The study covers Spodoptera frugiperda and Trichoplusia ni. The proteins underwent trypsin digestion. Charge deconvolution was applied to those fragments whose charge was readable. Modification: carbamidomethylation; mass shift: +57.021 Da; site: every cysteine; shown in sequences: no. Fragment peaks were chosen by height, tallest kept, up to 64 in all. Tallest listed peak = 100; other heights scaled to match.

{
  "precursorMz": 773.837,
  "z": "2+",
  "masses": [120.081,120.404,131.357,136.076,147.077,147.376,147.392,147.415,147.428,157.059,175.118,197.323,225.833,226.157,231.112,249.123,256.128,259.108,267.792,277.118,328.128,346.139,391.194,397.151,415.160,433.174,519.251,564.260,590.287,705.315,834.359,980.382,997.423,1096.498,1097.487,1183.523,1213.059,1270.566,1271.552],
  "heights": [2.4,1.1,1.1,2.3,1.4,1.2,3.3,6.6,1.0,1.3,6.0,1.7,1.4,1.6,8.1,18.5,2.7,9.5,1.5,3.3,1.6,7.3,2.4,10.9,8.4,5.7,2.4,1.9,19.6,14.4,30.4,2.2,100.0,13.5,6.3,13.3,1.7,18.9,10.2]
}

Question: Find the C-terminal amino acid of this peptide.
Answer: The residue is arginine (R).

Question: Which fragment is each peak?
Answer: 120.08 immonium F, 136.08 immonium Y, 175.12 y1, 249.12 a2, 259.11 b2-H2O, 277.12 b2, 346.14 b3-H2O, 391.19 y3, 433.17 b4-H2O, 519.25 y4, 590.29 y5, 705.32 y6, 834.36 y7, 980.38 y8-NH3, 997.42 y8, 1096.50 y9, 1183.52 y10, 1270.57 y11

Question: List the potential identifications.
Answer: EFSSVYEDAQSER
Match confidence: 99%
Competing matches: n/a